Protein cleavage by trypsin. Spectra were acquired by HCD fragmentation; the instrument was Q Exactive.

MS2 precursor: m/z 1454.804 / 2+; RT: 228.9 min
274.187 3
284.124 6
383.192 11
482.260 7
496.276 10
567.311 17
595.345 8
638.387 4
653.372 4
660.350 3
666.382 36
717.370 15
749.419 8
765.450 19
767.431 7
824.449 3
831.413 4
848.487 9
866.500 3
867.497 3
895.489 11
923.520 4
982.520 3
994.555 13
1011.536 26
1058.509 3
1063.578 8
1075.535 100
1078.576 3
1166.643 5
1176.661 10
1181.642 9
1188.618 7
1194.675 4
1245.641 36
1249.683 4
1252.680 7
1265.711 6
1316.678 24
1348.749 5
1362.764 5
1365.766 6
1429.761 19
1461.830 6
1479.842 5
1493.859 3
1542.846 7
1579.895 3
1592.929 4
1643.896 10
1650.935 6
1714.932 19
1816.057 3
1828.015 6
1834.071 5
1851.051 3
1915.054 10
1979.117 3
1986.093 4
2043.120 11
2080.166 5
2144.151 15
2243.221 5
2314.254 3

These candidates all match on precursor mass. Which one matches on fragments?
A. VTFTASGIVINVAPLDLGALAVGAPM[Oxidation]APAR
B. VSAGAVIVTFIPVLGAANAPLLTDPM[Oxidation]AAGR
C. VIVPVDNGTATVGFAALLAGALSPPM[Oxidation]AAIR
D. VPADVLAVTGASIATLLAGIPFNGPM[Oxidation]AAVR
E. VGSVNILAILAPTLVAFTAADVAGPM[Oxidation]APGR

Option D. Tally of matched b and y ions: 0 for A, 1 for B, 3 for C, 32 for D and 0 for E.

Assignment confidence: 0.98
Marked peaks: 274.187: y2, 660.350: y6, 717.370: y7, 831.413: y8, 1075.535: y10, 1188.618: y11, 1245.641: y12, 1316.678: y13, 1429.761: y14, 1542.846: y15, 1643.896: y16, 1714.932: y17, 1828.015: y18, 1915.054: y19, 1986.093: y20, 2043.120: y21, 2144.151: y22, 2243.221: y23, 2314.254: y24, 383.192: b4, 482.260: b5, 595.345: b6, 666.382: b7, 765.450: b8, 866.500: b9, 923.520: b10, 994.555: b11, 1194.675: b13, 1265.711: b14, 1479.842: b16, 1592.929: b17, 1834.071: b20, 653.372: y7-CH4SO, 1011.536: y10-CH4SO, 1058.509: y10-NH3, 1181.642: y12-CH4SO, 1252.680: y13-CH4SO, 1365.766: y14-CH4SO, 1579.895: y16-CH4SO, 1650.935: y17-CH4SO, 1851.051: y19-CH4SO, 1979.117: y21-CH4SO, 2080.166: y22-CH4SO, 848.487: b9-H2O, 1063.578: b12-H2O, 1176.661: b13-H2O, 1348.749: b15-H2O, 1461.830: b16-H2O, 1816.057: b20-H2O, 638.387: a7, 284.124: int(PAD), 496.276: int(PADVL), 567.311: int(PADVLA), 867.497: b9 13C